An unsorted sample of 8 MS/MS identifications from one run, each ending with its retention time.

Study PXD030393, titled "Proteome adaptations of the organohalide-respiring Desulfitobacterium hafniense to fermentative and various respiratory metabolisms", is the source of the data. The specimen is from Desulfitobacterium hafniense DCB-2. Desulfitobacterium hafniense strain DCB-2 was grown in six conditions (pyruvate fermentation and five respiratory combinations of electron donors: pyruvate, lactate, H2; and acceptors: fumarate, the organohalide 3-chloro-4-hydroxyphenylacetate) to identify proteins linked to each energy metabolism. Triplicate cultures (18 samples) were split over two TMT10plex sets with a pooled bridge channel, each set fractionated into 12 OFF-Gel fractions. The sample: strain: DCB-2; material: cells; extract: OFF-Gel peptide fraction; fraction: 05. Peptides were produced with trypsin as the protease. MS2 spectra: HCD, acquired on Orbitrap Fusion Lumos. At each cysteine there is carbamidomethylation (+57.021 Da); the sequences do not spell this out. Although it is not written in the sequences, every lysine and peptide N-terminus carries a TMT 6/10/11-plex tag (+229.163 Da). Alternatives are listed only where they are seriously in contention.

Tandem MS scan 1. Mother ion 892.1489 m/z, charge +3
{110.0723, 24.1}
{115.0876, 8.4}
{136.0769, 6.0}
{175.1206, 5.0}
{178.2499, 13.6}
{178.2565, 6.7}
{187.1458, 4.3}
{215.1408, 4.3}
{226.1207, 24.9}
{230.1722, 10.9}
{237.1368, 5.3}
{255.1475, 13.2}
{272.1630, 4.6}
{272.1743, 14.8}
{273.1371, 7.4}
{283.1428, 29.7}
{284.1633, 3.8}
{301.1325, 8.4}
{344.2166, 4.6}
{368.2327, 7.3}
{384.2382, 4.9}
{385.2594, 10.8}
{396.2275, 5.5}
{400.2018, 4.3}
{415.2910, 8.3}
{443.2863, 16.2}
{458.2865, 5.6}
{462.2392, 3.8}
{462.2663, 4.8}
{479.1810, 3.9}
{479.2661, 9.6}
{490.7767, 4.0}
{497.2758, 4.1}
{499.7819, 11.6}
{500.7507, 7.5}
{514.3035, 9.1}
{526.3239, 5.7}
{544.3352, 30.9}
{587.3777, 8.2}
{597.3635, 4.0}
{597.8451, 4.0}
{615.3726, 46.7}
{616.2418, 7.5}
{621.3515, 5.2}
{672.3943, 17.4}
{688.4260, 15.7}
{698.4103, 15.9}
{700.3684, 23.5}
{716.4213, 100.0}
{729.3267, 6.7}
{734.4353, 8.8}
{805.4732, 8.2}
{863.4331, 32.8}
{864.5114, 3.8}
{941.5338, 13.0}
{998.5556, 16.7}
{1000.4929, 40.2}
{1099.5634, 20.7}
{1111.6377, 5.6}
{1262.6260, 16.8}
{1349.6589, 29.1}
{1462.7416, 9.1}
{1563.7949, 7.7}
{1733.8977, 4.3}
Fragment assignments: 175.12 (y1 +R), 272.17 (y2 +P), 385.26 (y3 +L), 514.30 (y4 +E), 700.37 (y6 +GE), 863.43 (y7 +Y), 1000.49 (y8 +H), 500.75 (y8++), 1099.56 (y9 +V), 1262.63 (y10 +Y), 1349.66 (y11 +S), 1462.74 (y12 +L), 1563.79 (y13 +T), 1733.90 (y15 +GL), 344.22 (b2 +GG), 443.29 (b3 +V), 544.34 (b4 +T), 615.37 (b5 +A), 716.42 (b6 +T), 941.53 (b8 +PQ), 998.56 (b9 +G), 1111.64 (b10 +L), 255.15 (y2-NH3), 368.23 (y3-NH3), 497.28 (y4-NH3), 526.32 (b4-H2O), 597.36 (b5-H2O), 698.41 (b6-H2O), 415.29 (a3), 587.38 (a5), 688.43 (a6), 187.15 (int LT-CO), 215.14 (int LT), 226.12 (int PQ), 237.14 (int VH), 272.16 (int VTA), 273.14 (int HY-CO), 283.14 (int PQG), 301.13 (int HY), 396.23 (int PQGL), 400.20 (int YVH), 479.18 (int YGEE), 110.07 (imm(H)), 136.08 (imm(Y)), 230.17 (whole tag)
Leading candidate: GGVTATPQGLTLSYVHYGEELPR, very high, 99%
Recorded at 95.5 min

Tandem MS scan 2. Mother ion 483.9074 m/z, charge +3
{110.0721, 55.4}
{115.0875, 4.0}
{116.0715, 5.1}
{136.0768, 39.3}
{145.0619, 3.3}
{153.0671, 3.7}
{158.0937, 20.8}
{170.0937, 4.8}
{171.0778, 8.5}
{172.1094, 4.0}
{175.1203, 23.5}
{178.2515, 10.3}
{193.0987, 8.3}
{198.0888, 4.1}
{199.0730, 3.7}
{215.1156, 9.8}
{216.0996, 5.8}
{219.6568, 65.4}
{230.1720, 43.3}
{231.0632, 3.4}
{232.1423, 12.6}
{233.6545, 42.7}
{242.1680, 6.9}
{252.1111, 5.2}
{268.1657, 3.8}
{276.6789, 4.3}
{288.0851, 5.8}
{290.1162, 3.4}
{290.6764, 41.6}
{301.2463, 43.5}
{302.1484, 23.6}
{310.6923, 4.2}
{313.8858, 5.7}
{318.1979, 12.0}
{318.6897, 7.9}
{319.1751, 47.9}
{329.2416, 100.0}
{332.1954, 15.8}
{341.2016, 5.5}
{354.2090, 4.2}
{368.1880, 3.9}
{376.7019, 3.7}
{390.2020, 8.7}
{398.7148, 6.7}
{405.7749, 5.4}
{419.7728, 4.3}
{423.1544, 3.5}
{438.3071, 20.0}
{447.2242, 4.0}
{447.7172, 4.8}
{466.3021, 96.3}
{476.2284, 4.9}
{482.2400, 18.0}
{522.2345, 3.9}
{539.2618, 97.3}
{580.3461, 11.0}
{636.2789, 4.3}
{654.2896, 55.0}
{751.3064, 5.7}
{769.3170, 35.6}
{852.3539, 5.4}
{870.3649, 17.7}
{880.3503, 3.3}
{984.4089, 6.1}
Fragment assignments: 175.12 (y1 +R), 232.14 (y2 +G), 319.18 (y3 +S), 482.24 (y4 +Y), 539.26 (y5 +G), 654.29 (y6 +D), 769.32 (y7 +D), 870.36 (y8 +T), 984.41 (y9 +N), 329.24 (b1 +V), 466.30 (b2 +H), 233.65 (b2++), 580.35 (b3 +N), 290.68 (b3++), 341.20 (b4++ +T), 398.71 (b5++ +D), 158.09 (y1-NH3), 215.12 (y2-NH3), 302.15 (y3-NH3), 522.23 (y5-NH3), 636.28 (y6-H2O), 751.31 (y7-H2O), 852.35 (y8-H2O), 332.20 (b4-H2O++), 390.20 (b5-NH3++), 447.22 (b6-H2O++), 447.72 (b6-NH3++), 476.23 (b7-NH3++), 301.25 (a1), 438.31 (a2), 145.06 (int SG), 198.09 (int NT-H2O), 216.10 (int NT), 231.06 (int DD), 252.11 (int HN), 288.09 (int DDG), 423.15 (int DGYS), 110.07 (imm(H)), 136.08 (imm(Y)), 230.17 (whole tag)
Leading candidate: VHNTDDGYSGR, very high, 99%
Recorded at 41.7 min

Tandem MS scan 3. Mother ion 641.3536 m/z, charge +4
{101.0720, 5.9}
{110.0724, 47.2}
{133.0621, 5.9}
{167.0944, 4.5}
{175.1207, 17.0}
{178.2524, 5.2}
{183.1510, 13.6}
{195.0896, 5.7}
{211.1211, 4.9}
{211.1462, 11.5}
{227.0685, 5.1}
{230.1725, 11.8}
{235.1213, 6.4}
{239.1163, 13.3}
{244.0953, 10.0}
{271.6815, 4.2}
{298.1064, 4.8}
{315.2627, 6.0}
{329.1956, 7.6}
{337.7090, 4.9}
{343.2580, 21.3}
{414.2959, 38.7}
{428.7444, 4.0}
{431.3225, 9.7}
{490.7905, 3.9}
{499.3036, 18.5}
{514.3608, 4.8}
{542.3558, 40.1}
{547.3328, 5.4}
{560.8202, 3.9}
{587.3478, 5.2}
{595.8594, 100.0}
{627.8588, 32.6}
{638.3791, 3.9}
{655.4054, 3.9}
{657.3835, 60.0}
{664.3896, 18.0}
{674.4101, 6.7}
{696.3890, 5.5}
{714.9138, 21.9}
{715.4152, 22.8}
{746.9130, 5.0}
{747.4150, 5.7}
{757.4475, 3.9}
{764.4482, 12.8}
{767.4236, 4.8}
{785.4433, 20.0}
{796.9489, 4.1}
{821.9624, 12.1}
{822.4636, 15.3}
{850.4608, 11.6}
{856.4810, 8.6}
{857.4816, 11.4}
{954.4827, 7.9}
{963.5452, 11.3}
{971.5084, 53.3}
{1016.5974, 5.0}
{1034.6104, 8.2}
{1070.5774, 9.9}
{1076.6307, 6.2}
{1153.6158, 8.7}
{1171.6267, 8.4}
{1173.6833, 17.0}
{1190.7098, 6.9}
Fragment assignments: 175.12 (y1 +R), 499.30 (y4 +PVQ), 655.41 (y5 +R), 627.86 (y10++), 696.39 (y11++ +H), 746.91 (y12++ +T), 343.26 (b1 +L), 414.30 (b2 +A), 542.36 (b3 +Q), 657.38 (b4 +D), 785.44 (b5 +Q), 856.48 (b6 +A), 971.51 (b7 +D), 1070.58 (b8 +V), 1171.63 (b9 +T), 638.38 (y5-NH3), 1190.71 (y10-CH4SO), 595.86 (y10-CH4SO++), 664.39 (y11-CH4SO++), 714.91 (y12-CH4SO++), 1153.62 (b9-H2O), 315.26 (a1), 514.36 (a3), 757.45 (a5), 183.15 (int PL-CO), 211.12 (int TH-CO), 211.15 (int PL), 235.12 (int HP), 239.12 (int TH), 244.10 (int QD), 101.07 (imm(Q)), 110.07 (imm(H)), 230.17 (whole tag), 715.42 (y12-CH4SO++ iso1), 747.42 (y12++ iso1)
Leading candidate: LAQDQADVTHPLLM[Oxidation]ERPVQR, very high, 99%
Recorded at 73.6 min

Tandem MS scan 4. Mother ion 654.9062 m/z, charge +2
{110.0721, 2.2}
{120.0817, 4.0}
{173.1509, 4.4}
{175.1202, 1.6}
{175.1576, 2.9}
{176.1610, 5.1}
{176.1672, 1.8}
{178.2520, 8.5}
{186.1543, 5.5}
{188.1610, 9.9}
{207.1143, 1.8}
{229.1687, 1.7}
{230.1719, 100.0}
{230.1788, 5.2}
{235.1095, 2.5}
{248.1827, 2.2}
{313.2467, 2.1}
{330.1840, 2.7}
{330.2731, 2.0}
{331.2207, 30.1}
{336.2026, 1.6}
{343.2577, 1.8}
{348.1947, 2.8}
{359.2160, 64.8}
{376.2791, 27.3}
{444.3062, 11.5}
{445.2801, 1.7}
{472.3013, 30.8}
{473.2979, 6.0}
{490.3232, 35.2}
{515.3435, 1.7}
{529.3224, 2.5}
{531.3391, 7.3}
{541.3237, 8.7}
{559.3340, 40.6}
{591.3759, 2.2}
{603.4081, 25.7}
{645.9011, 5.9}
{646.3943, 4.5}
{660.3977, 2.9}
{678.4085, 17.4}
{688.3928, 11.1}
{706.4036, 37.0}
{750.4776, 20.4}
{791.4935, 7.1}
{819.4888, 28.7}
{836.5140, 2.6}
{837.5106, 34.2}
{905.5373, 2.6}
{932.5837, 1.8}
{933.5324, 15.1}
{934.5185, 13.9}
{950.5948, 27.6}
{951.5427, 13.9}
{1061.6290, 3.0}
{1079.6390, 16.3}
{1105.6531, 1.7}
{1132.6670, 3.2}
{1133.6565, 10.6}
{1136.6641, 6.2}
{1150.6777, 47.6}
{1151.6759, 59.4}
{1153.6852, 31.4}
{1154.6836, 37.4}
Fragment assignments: 376.28 (y1 +K), 490.32 (y2 +N), 603.41 (y3 +L), 750.48 (y4 +F), 837.51 (y5 +S), 950.59 (y6 +L), 359.22 (b1 +E), 472.30 (b2 +L), 559.33 (b3 +S), 706.40 (b4 +F), 819.49 (b5 +L), 933.53 (b6 +N), 473.30 (y2-NH3), 932.58 (y6-H2O), 541.32 (b3-H2O), 688.39 (b4-H2O), 331.22 (a1), 444.31 (a2), 531.34 (a3), 678.41 (a4), 791.49 (a5), 905.54 (a6), 645.90 (precursor-H2O++), 646.39 (precursor-NH3++), 207.11 (int SF-CO), 235.11 (int SF), 330.18 (int LSF-H2O), 348.19 (int LSF), 120.08 (imm(F)), 230.17 (whole tag)
Leading candidate: ELSFLNK, very high, 99%
Recorded at 93.9 min

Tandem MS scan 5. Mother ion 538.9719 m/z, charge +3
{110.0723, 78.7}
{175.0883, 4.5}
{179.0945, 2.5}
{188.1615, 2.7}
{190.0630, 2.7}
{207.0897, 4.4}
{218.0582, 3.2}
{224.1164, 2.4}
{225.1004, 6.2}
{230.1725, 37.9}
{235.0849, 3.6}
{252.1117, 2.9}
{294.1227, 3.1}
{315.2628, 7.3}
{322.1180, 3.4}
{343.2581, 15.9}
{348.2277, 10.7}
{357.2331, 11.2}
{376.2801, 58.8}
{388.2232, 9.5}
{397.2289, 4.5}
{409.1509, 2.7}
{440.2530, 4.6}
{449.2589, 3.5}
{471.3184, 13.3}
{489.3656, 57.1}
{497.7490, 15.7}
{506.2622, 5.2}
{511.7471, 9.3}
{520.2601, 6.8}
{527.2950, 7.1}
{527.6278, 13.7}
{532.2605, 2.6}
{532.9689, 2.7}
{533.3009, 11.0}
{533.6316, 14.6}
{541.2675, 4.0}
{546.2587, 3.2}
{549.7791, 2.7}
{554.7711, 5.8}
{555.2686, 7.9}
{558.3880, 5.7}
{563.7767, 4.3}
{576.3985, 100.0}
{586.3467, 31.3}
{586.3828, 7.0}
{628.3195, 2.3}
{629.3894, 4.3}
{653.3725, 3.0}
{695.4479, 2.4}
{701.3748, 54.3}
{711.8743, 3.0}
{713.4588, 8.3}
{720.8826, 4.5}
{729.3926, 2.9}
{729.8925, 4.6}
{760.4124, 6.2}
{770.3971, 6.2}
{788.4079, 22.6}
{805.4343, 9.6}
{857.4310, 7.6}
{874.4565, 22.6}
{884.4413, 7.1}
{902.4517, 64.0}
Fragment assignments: 376.28 (y1 +K), 489.37 (y2 +I), 576.40 (y3 +S), 713.46 (y4 +H), 357.23 (y4++), 343.26 (b1 +L), 471.32 (b2 +Q), 586.35 (b3 +D), 701.37 (b4 +D), 788.41 (b5 +S), 902.45 (b6 +N), 520.26 (b7++ +H), 563.78 (b8++ +S), 558.39 (y3-H2O), 695.45 (y4-H2O), 348.23 (y4-H2O++), 449.26 (y6-NH3++), 628.32 (y9-NH3++), 770.40 (b5-H2O), 884.44 (b6-H2O), 511.75 (b7-NH3++), 554.77 (b8-H2O++), 555.27 (b8-NH3++), 315.26 (a1), 760.41 (a5), 874.46 (a6), 532.97 (precursor-H2O+++), 533.30 (precursor-NH3+++), 207.09 (int HS-H2O), 224.12 (int NH-CO), 225.10 (int HS), 252.11 (int NH), 110.07 (imm(H)), 230.17 (whole tag), 533.63 (precursor-NH3+++ iso1)
Leading candidate: LQDDSNHSIK, very high, 99%
Recorded at 60.2 min

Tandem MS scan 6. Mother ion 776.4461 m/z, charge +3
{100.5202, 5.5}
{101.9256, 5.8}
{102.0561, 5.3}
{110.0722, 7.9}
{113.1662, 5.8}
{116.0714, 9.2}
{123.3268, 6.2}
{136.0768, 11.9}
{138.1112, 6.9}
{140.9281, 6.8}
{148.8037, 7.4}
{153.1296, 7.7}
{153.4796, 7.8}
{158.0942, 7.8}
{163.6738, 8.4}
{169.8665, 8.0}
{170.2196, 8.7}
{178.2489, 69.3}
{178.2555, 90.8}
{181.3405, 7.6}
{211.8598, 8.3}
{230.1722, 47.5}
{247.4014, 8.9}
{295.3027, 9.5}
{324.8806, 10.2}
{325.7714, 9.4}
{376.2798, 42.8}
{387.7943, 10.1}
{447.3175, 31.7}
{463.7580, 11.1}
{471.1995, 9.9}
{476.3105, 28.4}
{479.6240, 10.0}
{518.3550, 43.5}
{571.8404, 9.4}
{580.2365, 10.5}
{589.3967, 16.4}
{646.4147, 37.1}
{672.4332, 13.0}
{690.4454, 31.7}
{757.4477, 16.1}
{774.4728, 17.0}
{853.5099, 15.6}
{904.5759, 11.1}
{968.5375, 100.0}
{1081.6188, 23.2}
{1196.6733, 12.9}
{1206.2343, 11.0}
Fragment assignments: 376.28 (y1 +K), 447.32 (y2 +A), 518.36 (y3 +A), 646.41 (y4 +Q), 774.47 (y5 +Q), 476.31 (b2 +VF), 589.40 (b3 +L), 690.45 (b4 +T), 853.51 (b5 +Y), 968.54 (b6 +D), 1081.62 (b7 +L), 757.45 (y5-NH3), 672.43 (b4-H2O), 136.08 (imm(Y)), 230.17 (whole tag)
Leading candidate: VFLTYDLNTGSIQQAAK, very high, 99%
Recorded at 106.5 min

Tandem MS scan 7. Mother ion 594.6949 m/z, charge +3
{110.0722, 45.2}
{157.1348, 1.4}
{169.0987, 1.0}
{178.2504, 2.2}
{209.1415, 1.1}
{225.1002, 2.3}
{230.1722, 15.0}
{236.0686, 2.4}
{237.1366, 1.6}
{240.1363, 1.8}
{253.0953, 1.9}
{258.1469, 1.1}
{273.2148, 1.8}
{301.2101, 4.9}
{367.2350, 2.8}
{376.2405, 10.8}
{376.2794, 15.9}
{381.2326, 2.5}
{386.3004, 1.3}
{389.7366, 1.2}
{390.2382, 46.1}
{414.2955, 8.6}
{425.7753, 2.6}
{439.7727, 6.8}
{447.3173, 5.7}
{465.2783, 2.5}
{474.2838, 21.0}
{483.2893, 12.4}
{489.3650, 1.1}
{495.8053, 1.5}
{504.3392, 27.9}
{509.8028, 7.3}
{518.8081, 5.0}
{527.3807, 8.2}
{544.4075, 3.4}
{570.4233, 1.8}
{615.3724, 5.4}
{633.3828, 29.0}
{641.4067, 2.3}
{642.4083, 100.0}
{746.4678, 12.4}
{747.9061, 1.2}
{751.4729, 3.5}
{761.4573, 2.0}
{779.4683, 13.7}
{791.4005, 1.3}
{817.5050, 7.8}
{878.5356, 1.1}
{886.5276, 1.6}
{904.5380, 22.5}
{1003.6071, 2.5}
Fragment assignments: 376.28 (y1 +K), 447.32 (y2 +A), 504.34 (y3 +G), 633.38 (y4 +E), 746.47 (y5 +I), 817.51 (y6 +A), 904.54 (y7 +S), 1003.61 (y8 +V), 301.21 (b1 +A), 414.30 (b2 +L), 527.38 (b3 +L), 642.41 (b4 +D), 779.47 (b5 +H), 390.24 (b5++), 878.54 (b6 +V), 439.77 (b6++), 483.29 (b7++ +S), 518.81 (b8++ +A), 615.37 (y4-H2O), 886.53 (y7-H2O), 761.46 (b5-H2O), 381.23 (b5-H2O++), 474.28 (b7-H2O++), 509.80 (b8-H2O++), 273.21 (a1), 386.30 (a2), 751.47 (a5), 209.14 (int HV-CO), 225.10 (int DH-CO), 237.14 (int HV), 240.14 (int VSA-H2O), 253.10 (int DH), 258.15 (int VSA), 110.07 (imm(H)), 230.17 (whole tag)
Leading candidate: ALLDHVSAIEGAK, very high, 99%
Recorded at 88.2 min

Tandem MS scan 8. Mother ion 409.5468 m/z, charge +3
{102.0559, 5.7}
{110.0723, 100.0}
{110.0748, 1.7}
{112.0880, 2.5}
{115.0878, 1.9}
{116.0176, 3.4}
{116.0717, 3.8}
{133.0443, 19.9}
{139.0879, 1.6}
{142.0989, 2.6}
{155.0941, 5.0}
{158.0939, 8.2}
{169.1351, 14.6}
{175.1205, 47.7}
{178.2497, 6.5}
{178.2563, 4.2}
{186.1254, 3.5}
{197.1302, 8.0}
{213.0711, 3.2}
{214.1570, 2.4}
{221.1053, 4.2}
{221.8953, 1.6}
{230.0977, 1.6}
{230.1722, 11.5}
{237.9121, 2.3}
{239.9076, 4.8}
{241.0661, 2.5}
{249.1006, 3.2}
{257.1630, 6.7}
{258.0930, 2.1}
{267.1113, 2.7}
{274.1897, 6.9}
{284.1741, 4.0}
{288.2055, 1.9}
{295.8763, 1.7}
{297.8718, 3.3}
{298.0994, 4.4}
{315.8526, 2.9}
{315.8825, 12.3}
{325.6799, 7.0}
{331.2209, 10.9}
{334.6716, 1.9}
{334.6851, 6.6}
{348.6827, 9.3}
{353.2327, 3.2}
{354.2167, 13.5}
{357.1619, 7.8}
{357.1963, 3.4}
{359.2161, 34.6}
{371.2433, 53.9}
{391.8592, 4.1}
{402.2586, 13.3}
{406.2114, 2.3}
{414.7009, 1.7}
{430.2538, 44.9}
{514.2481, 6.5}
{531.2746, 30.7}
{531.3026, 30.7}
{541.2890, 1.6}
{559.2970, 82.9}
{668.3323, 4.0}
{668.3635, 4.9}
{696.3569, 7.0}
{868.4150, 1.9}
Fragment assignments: 175.12 (y1 +R), 274.19 (y2 +V), 371.24 (y3 +P), 186.13 (y3++), 531.27 (y4 +C), 668.33 (y5 +H), 334.67 (y5++), 868.42 (y7 +AE), 359.22 (b1 +E), 430.25 (b2 +A), 559.30 (b3 +E), 696.36 (b4 +H), 348.68 (b4++), 158.09 (y1-NH3), 257.16 (y2-NH3), 353.23 (y3-H2O), 354.22 (y3-NH3), 514.25 (y4-NH3), 541.29 (b3-H2O), 331.22 (a1), 402.26 (a2), 531.30 (a3), 668.36 (a4), 169.14 (int PV-CO), 197.13 (int PV), 230.10 (int CP-CO), 249.10 (int EH-H2O), 258.09 (int CP), 267.11 (int EH), 298.10 (int HC), 357.16 (int CPV), 102.06 (imm(E)), 110.07 (imm(H)), 112.09 (imm(R-NH3)), 133.04 (imm(C(cam))), 230.17 (whole tag)
Leading candidate: EAEHCPVR, very high, 99%
Recorded at 38.4 min